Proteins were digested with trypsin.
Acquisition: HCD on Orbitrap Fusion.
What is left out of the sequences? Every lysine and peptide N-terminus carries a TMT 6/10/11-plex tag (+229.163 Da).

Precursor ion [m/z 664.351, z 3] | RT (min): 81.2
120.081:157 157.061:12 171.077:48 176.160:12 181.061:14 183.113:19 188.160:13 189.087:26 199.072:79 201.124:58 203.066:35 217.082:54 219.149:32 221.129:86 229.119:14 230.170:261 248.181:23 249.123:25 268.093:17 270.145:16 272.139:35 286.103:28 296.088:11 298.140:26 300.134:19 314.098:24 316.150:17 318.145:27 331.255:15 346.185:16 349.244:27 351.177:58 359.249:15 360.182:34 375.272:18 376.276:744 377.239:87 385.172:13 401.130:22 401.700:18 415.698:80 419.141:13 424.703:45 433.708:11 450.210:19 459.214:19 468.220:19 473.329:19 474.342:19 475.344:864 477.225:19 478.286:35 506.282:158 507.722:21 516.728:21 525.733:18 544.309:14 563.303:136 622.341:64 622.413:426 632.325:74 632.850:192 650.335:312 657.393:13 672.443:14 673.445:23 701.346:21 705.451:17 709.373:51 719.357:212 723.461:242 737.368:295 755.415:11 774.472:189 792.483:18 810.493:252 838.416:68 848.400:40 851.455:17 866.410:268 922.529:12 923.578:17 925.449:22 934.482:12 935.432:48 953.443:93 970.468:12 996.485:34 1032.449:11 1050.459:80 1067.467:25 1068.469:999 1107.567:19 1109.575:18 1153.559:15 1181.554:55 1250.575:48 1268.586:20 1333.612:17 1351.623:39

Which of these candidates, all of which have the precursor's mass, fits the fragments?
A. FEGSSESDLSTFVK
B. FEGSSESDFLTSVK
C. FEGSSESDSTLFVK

A.

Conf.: 99%
Ion assignments: immonium F (120.08) | internal ST-H2O (171.08) | internal LS-H2O (183.11) | internal ST (189.09) | internal SE-H2O (199.07) | internal LS (201.12) | internal SD (203.07) | internal SE (217.08) | internal TF-CO (221.13) | internal DL (229.12) | tag ion (230.17) | internal TF (249.12) | internal SDL-H2O (298.14) | internal SDL (316.15) | a1 (349.24) | y1-NH3 (359.25) | y1 (376.28) | b1 (377.24) | internal SESD (419.14) | y2 (475.34) | a2 (478.29) | b2 (506.28) | b3 (563.30) | a4 (622.34) | y3 (622.41) | b4-H2O (632.33) | b4 (650.34) | y4-H2O (705.45) | a5 (709.37) | b5-H2O (719.36) | y4 (723.46) | b5 (737.37) | y5-H2O (792.48) | y5 (810.49) | a6 (838.42) | b6-H2O (848.40) | b6 (866.41) | y6 (923.58) | a7 (925.45) | b7-H2O (935.43) | b7 (953.44) | b8-H2O (1050.46) | b8 (1068.47) | a9 (1153.56) | b9 (1181.55) | b10-H2O (1250.58) | b10 (1268.59) | b11-H2O (1351.62)